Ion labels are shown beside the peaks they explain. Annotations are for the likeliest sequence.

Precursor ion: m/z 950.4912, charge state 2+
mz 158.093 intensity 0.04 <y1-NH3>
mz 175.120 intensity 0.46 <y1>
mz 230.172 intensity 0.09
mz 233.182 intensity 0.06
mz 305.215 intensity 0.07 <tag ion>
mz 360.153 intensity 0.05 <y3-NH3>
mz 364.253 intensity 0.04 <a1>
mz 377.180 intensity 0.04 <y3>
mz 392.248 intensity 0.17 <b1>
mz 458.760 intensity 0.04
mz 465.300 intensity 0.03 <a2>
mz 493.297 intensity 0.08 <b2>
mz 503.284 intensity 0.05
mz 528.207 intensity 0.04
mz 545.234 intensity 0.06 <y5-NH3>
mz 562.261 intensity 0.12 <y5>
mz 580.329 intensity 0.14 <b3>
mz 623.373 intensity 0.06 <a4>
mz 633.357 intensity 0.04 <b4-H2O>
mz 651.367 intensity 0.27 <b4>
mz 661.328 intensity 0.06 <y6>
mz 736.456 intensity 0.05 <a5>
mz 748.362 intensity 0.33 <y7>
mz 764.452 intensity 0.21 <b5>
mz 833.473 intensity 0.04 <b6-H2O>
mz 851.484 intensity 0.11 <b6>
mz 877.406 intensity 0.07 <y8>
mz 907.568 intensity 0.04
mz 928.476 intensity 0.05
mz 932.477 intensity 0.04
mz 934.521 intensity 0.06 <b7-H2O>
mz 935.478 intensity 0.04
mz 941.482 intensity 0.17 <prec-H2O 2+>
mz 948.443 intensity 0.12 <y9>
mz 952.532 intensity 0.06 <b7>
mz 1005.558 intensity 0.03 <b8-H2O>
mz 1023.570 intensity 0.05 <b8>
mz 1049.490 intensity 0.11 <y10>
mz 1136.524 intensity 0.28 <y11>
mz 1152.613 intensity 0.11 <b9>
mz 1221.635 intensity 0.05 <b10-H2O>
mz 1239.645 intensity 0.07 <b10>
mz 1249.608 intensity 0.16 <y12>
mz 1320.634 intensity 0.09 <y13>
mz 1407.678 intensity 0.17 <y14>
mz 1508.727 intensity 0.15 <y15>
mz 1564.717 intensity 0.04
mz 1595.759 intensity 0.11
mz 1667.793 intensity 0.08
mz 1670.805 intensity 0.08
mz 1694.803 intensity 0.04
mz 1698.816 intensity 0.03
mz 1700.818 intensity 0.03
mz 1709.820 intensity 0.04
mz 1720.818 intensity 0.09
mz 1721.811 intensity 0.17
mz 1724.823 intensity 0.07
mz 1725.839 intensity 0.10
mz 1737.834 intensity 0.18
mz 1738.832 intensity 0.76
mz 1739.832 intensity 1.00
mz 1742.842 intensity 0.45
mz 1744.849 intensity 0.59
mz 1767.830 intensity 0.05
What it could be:
  (+304.21)-STSALSTAESVGQSDR, 99%
Mods: a TMTpro tag on the N-terminus
Chemical formula: C70[13C]7H131N21[15N]2O32
Precursor mass error: +9.1 ppm
Intensity explained: 49%
Taxon: Mus musculus
Precursor neutral mass: 1898.968 Da

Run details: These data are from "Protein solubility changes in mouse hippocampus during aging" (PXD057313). The biological material was derived from Mus musculus. The study examines how protein solubility changes in the mouse hippocampus during aging, profiling soluble and insoluble protein fractions. Samples from different ages and fractions were labelled with 18-plex TMT, pooled, and fractionated by basic pH reverse phase chromatography, so each run holds all conditions. The sample: run type: fraction series; material: hippocampus; fraction: 27. Proteolytic enzyme: trypsin. Acquisition details: instrument Orbitrap Exploris 480, fragmentation HCD.